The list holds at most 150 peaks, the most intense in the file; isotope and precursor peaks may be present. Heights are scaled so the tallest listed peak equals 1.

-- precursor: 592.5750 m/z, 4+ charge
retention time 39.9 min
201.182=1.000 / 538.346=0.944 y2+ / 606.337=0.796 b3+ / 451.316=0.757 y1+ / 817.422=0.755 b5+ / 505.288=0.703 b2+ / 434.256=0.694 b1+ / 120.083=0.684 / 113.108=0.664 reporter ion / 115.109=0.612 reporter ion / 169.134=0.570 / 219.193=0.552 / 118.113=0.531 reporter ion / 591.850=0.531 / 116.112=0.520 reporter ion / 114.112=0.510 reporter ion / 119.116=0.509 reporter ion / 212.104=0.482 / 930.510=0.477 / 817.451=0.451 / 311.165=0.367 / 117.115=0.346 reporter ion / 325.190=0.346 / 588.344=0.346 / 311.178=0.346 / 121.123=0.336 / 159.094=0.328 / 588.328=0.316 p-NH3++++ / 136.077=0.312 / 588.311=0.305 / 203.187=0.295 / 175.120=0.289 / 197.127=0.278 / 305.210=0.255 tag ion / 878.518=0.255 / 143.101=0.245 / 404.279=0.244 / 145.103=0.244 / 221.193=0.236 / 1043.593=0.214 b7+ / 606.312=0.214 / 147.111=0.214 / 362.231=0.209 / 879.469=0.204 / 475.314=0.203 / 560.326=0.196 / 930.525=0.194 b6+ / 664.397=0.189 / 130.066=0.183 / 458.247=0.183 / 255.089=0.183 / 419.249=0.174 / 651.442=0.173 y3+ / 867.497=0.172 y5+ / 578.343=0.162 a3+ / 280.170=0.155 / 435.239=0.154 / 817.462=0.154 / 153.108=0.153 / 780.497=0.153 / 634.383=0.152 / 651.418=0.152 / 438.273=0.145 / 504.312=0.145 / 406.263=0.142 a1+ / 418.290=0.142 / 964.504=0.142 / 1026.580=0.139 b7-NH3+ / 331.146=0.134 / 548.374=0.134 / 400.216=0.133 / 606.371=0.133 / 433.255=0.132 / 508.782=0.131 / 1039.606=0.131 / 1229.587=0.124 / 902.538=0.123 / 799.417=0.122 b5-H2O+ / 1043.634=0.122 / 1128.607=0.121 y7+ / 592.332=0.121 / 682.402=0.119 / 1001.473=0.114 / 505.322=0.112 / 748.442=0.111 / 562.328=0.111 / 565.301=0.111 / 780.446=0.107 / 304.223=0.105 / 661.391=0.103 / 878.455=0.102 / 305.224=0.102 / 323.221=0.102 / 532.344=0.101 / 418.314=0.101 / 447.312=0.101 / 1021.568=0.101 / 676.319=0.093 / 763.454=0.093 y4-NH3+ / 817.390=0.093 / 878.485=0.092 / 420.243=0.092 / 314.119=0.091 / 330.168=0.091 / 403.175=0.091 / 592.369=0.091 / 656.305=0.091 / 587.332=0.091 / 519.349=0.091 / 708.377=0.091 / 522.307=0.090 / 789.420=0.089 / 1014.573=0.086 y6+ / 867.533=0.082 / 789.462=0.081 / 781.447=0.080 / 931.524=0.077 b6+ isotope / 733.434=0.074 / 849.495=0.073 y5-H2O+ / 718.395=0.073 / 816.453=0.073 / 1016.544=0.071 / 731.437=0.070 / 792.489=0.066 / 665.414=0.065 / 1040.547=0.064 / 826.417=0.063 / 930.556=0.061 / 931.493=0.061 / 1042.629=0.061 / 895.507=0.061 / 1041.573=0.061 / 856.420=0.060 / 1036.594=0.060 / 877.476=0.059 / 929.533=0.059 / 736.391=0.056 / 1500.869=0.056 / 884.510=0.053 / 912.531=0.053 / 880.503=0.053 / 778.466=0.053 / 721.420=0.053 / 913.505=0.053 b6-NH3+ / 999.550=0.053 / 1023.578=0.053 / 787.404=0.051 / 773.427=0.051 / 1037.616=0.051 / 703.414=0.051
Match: (+304.21)-EATPNLLPVNFSELSK(+304.21) (firm, 99%)
Elemental formula: C93[13C]14H175N25[15N]2O32
Theoretical neutral mass: 2366.3307 Da
Error: -25.2 ppm
Explained intensity: 35%
Bonds covered: 12 of 15
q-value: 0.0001
Residues whose order the peaks leave open: P4-N5, P8-V9, S12-E13

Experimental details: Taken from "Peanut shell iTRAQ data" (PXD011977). The biological material was derived from Arachis hypogaea. Conditions of this sample: run type: fraction series; material: shell; extract: high-pH reversed-phase peptide fraction; itraq channels: mixed treatment conditions. The proteins were cleaved with trypsin. Instrument for these spectra: TripleTOF 5600.